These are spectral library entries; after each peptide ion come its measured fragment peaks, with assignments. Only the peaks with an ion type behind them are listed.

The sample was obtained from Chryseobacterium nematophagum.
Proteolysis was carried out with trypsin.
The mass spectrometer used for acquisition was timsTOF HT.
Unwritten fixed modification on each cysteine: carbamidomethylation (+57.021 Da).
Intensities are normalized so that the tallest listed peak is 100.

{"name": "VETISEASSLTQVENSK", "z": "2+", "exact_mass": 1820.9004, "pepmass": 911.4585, "ms2": [[229.118, 9, "b2+"], [312.159, 8, "b3-H2O+"], [330.166, 31, "b3+"], [425.241, 45, "b4-H2O+"], [451.227, 8, "y8-NH3++"], [477.233, 55, "y4+"], [512.274, 14, "b5-H2O+"], [576.292, 19, "y5+"], [638.318, 8, "y12-NH3++"], [641.309, 10, "b6-H2O+"], [659.326, 15, "b6+"], [690.335, 7, "y13++"], [704.353, 26, "y6+"], [730.362, 11, "b7+"], [746.876, 14, "y14++"], [799.377, 10, "b8-H2O+"], [805.410, 43, "y7+"], [886.423, 7, "b9-H2O+"], [902.441, 25, "parent-H2O++"], [918.494, 44, "y8+"], [999.497, 15, "b10-H2O+"], [1005.521, 61, "y9+"], [1017.509, 11, "b10+"], [1092.557, 64, "y10+"], [1100.540, 11, "b11-H2O+"], [1146.563, 18, "y11-NH3+"], [1163.596, 100, "y11+"], [1292.629, 8, "y12+"], [1379.675, 11, "y13+"], [1575.807, 19, "y15-H2O+"], [1576.784, 20, "y15-NH3+"], [1675.810, 10, "b16+"]]}
Confidence: 99%

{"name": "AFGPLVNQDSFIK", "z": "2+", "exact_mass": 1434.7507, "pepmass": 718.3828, "ms2": [[276.133, 3, "b3+"], [407.266, 3, "y3+"], [415.235, 4, "internal FGPL"], [424.256, 3, "internal PLVN"], [458.274, 9, "a5+"], [486.272, 5, "b5+"], [494.295, 13, "y4+"], [557.342, 13, "a6+"], [571.809, 2, "y10-H2O++"], [572.314, 4, "y10-NH3++"], [585.340, 13, "b6+"], [600.319, 1, "y11-H2O++"], [600.820, 3, "y11-NH3++"], [609.316, 2, "y5+"], [709.378, 5, "parent-H2O++"], [720.350, 3, "y6-NH3+"], [737.386, 12, "y6+"], [851.424, 100, "y7+"], [950.491, 65, "y8+"], [1063.582, 10, "y9+"], [1160.632, 79, "y10+"], [1200.639, 2, "y11-NH3+"], [1217.651, 100, "y11+"], [1364.722, 18, "y12+"], [1435.765, 16, "parent+"]]}
Confidence: 99%

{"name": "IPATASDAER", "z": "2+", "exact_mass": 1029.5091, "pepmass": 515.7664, "ms2": [[341.182, 1, "internal PATA"], [358.174, 1, "y3-NH3+"], [375.199, 11, "y3+"], [383.232, 1, "b4+"], [490.228, 4, "y4+"], [577.257, 26, "y5+"], [630.283, 1, "y6-H2O+"], [648.295, 35, "y6+"], [731.334, 5, "y7-H2O+"], [749.343, 93, "y7+"], [802.370, 11, "y8-H2O+"], [820.381, 100, "y8+"], [899.422, 21, "y9-H2O+"], [917.435, 88, "y9+"], [1030.517, 7, "parent+"]]}
Confidence: 99%